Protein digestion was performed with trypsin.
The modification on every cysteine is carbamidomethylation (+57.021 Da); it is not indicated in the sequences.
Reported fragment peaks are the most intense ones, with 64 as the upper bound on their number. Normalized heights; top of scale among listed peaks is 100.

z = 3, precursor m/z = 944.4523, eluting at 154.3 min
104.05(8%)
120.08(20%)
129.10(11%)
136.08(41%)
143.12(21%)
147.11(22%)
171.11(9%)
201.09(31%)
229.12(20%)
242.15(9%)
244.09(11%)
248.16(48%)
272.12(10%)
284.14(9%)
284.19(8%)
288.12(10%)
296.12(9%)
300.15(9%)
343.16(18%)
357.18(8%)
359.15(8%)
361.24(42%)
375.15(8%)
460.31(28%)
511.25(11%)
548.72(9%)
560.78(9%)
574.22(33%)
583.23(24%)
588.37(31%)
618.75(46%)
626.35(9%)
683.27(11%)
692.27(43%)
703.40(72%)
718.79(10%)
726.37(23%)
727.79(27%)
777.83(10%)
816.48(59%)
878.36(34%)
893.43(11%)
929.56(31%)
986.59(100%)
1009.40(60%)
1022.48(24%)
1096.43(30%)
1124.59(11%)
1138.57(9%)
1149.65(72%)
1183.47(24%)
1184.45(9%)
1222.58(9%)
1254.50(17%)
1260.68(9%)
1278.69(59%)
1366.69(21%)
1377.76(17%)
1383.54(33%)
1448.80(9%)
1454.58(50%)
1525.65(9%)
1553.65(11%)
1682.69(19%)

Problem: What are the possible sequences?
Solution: DTERDNFMSSAEAVEYGLIDQVLTK
How sure: secure, 99%
Lower-ranked matches: n/a

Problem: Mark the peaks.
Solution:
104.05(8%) Imm-M
120.08(20%) Imm-F
129.10(11%) y1-H2O
136.08(41%) Imm-Y
143.12(21%) int(AV-CO)
147.11(22%) y1
171.11(9%) int(AV)
201.09(31%) int(AE)
229.12(20%) int(VE)
242.15(9%) n/a
244.09(11%) int(DQ)
248.16(48%) y2
272.12(10%) int(AEA)
284.14(9%) n/a
284.19(8%) int(GLI)
288.12(10%) int(SAE)
296.12(9%) n/a
300.15(9%) int(EAV)
343.16(18%) int(DQV)
357.18(8%) int(IDQ)
359.15(8%) int(SAEA)
361.24(42%) y3
375.15(8%) int(SSAE)
460.31(28%) y4
511.25(11%) n/a
548.72(9%) b9 2+
560.78(9%) n/a
574.22(33%) n/a
583.23(24%) b10-H2O 2+
588.37(31%) y5
618.75(46%) b11-H2O 2+
626.35(9%) n/a
683.27(11%) b12-H2O 2+
692.27(43%) b12 2+
703.40(72%) y6
718.79(10%) b13-H2O 2+
726.37(23%) n/a
727.79(27%) b13 2+
777.83(10%) n/a
816.48(59%) y7
878.36(34%) b7
893.43(11%) n/a
929.56(31%) y8
986.59(100%) y9
1009.40(60%) b8
1022.48(24%) n/a
1096.43(30%) b9
1124.59(11%) n/a
1138.57(9%) n/a
1149.65(72%) y10
1183.47(24%) b10
1184.45(9%) n/a
1222.58(9%) n/a
1254.50(17%) b11
1260.68(9%) y11-H2O
1278.69(59%) y11
1366.69(21%) n/a
1377.76(17%) y12
1383.54(33%) b12
1448.80(9%) y13
1454.58(50%) b13
1525.65(9%) a14
1553.65(11%) b14
1682.69(19%) b15

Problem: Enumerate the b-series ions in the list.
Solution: b7, b8, b9, b10, b11, b12, b13, b14 and b15.

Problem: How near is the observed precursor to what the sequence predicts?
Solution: Calculated m/z: 944.4516; error: +0.7 ppm.

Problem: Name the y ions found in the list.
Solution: y1, y2, y3, y4, y5, y6, y7, y8, y9, y10, y11, y12 and y13.

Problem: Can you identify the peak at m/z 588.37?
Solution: For m/z 588.37, the assignment is y5: the last 5 residues (QVLTK), charge 1+.